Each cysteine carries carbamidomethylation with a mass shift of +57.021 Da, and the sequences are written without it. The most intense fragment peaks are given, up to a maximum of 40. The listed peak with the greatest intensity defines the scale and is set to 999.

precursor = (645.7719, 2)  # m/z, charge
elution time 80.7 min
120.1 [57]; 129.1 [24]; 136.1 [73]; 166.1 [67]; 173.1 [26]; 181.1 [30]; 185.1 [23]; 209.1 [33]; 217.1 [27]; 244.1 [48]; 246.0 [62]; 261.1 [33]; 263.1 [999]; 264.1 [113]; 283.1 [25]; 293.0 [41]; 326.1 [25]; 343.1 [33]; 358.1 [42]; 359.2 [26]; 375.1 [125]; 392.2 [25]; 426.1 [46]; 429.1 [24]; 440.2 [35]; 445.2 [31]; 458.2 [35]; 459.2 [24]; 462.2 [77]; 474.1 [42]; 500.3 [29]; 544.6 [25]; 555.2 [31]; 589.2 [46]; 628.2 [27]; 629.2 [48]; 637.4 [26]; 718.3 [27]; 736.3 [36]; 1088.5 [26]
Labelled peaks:
| m/z | ion |
|---|---|
| 166.1 | y1+ |
| 263.1 | y2+ |
| 392.2 | y3+ |
| 555.2 | y4+ |
| 246.0 | b2+ |
| 375.1 | b3+ |
| 474.1 | b4+ |
| 589.2 | b5+ |
| 736.3 | b6+ |
| 358.1 | b3-NH3+ |
| 718.3 | b6-H2O+ |
| 120.1 | Imm-F |
| 136.1 | Imm-Y |
Best match: MNEVDFYEPF, 99%
Modified residues: none
Calculated monoisotopic mass: 1289.5274 Da
Explained intensity: 63%
Backbone bonds with an ion: 8 of 9
Protein: Calsequestrin-2 (CASQ2, O14958)
Position in protein: 211-220

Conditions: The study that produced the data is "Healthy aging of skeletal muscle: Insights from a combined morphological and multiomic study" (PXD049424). organism=Homo sapiens. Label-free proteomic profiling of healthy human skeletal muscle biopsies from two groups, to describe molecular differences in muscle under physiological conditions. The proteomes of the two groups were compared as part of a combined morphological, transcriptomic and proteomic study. Cryosections lysed in SDS buffer with sonication, reduced (TCEP), alkylated (IAA), S-Trap trypsin digestion; nano-LC C18 120 min gradient, DIA acquisition on Orbitrap with iRT standards; MaxQuant library-based LFQ. Experimental condition: material: skeletal muscle biopsy; clinical group: healthy (no neuromuscular disorder); extract: whole tissue protein lysate, tryptic digest. Enzymatic digestion was performed using trypsin. The fragmentation method was HCD, and the measurements were made on Orbitrap Fusion Lumos. The fragment scans are low resolution (about ±0.5 m/z).